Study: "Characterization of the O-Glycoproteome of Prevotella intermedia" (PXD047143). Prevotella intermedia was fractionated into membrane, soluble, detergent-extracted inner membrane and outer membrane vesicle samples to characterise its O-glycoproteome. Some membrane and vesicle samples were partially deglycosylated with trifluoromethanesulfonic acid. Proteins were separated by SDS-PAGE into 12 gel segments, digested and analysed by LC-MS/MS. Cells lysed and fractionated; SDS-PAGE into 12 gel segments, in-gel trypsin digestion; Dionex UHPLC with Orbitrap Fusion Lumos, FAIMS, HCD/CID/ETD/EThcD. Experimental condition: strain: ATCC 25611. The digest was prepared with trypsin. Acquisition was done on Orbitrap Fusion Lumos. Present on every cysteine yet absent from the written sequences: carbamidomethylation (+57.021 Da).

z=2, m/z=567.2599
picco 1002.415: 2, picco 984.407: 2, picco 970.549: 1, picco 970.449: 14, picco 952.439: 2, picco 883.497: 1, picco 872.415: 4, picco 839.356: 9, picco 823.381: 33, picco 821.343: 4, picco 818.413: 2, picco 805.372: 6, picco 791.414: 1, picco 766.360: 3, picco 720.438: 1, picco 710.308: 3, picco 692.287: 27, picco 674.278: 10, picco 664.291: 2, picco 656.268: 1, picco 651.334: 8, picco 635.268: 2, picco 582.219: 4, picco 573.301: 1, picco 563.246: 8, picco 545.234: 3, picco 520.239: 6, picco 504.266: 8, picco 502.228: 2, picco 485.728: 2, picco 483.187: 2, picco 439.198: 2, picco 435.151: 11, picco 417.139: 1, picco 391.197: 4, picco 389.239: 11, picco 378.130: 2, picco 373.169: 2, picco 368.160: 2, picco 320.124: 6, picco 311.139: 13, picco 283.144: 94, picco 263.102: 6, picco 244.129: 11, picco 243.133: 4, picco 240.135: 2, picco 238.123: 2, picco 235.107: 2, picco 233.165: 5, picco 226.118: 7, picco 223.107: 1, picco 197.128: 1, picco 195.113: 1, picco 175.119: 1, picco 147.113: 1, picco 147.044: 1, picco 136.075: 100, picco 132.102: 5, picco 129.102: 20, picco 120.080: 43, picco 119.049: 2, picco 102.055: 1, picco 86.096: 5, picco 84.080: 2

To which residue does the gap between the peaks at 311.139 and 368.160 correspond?
They sit 57.021 apart, and that matches glycine (G) (residue mass 57.021).

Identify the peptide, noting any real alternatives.
YFGDFDKEL (prob. 99%)

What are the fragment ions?
K-NH3 immonium (84.08), L/I immonium (86.10), E immonium (102.06), F immonium (120.08), y1 (132.10), Y immonium (136.08), internal-DF-CO (235.11), y2-H2O (243.13), internal-DK (244.13), internal-DF (263.10), a2 (283.14), b2 (311.14), internal-FGD (320.12), b3 (368.16), internal-DKE (373.17), internal-DFD (378.13), y3 (389.24), internal-FDK (391.20), internal-GDFD (435.15), b4 (483.19), y8 2+ (485.73), y4 (504.27), internal-FDKE (520.24), y5 (651.33), y6 (766.36), y7-H2O (805.37), y7 (823.38), y8-H2O (952.44), y8 (970.45), b8-H2O (984.41), b8 (1002.42)